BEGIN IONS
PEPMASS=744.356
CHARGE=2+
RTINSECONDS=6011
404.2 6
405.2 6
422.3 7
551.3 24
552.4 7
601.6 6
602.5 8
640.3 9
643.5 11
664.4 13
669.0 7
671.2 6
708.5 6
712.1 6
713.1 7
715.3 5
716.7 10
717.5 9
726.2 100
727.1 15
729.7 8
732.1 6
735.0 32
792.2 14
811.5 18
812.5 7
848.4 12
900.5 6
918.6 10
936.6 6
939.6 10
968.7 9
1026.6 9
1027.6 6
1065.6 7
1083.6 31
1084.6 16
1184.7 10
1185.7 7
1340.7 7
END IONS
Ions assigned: 422.3 [y3 +QFK]; 551.3 [y4 +E]; 664.4 [y5 +L]; 811.5 [y6 +F]; 939.6 [y7 +Q]; 1026.6 [y8 +S]; 1083.6 [y9 +G]; 1184.7 [y10 +T]; 643.5 [y11++ +T]; 715.3 [y13++ +GS]; 404.2 [b5]; 936.6 [b10]; 1340.7 [b13 +EQF]; 405.2 [y3-NH3]; 918.6 [b10-H2O]; 735.0 [parent-H2O++]; 552.4 [y4 isotope]; 812.5 [y6 isotope]; 1027.6 [y8 isotope]; 1084.6 [y9 isotope]; 1185.7 [y10 isotope]
Peptide call: GGSTTGSQFLEQFK picked at isotope +1
ID confidence: 90%
Formula: C65H99N17O23 | Intensity explained: 49% | Bond coverage: 11 of 13 | From protein: Ubiquitin-associated protein 2-like (UBAP2L, Q14157) | Position in protein: 354-367 | Species: Homo sapiens | Stretches of unproven order: G2-S3, Q12-F13

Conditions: The biological source of the sample is Homo sapiens. Sample conditions: material: carotid atherosclerotic plaque tissue; clinical group: carotid atherosclerosis; method: SDS-PAGE in-gel tryptic digest, label-free LC-MS/MS; fraction: gel band 3. The protease here was trypsin. Acquired with CID fragmentation. Fragment tolerance: 0.5 m/z.